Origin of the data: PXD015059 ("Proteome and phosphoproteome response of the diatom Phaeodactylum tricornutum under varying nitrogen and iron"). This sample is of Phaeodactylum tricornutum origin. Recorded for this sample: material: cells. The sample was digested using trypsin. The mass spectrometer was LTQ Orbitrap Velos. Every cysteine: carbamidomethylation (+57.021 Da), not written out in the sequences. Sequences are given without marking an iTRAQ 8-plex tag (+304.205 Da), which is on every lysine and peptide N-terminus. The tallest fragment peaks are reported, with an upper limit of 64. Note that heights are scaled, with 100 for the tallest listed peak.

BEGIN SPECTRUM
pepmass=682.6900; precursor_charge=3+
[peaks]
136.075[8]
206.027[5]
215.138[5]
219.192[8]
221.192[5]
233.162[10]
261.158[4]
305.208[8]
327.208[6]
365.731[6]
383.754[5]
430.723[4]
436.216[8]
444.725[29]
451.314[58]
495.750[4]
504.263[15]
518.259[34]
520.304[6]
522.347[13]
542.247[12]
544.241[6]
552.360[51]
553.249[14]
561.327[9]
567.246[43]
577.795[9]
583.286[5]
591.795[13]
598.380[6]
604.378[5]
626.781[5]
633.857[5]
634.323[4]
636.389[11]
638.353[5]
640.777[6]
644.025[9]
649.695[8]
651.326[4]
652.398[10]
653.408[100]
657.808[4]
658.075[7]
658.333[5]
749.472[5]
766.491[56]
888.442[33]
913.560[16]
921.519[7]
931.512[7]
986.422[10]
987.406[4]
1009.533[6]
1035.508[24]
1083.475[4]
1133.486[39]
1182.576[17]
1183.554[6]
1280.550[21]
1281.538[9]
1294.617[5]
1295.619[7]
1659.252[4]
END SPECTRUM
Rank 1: NTNGS[Phospho]QFFITTK, probability 0.90 / NT[Phospho]NGSQFFITTK, probability 0.05
Modified residues: phosphorylation on S5; Molecular formula: C74[13C]14H141N22[15N]2O29P; Precursor error: +1.8 ppm; Explained intensity: 55%; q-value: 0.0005; Source protein: Peptidyl-prolyl cis-trans isomerase (PTTT1_LOCUS1991, A0A8J9SMB7); Taxon: Phaeodactylum tricornutum; Observed mass: 2045.048 Da; Residues whose order the peaks leave open: N1-T2, N3-Q6
Peak labels for the leading candidate: 215.138 -> internal IT, 233.162 -> internal FI-CO, 261.158 -> internal FI, 305.208 -> intact tag, 327.208 -> y3++, 383.754 -> y4++, 451.314 -> y1, 520.304 -> b2, 552.360 -> y2, 636.389 -> y3-NH3, 653.408 -> y3, 749.472 -> y4-NH3, 766.491 -> y4, 888.442 -> b6-H3PO4, 913.560 -> y5, 986.422 -> b6, 1035.508 -> b7-H3PO4, 1133.486 -> b7, 1182.576 -> b8-H3PO4, 1280.550 -> b8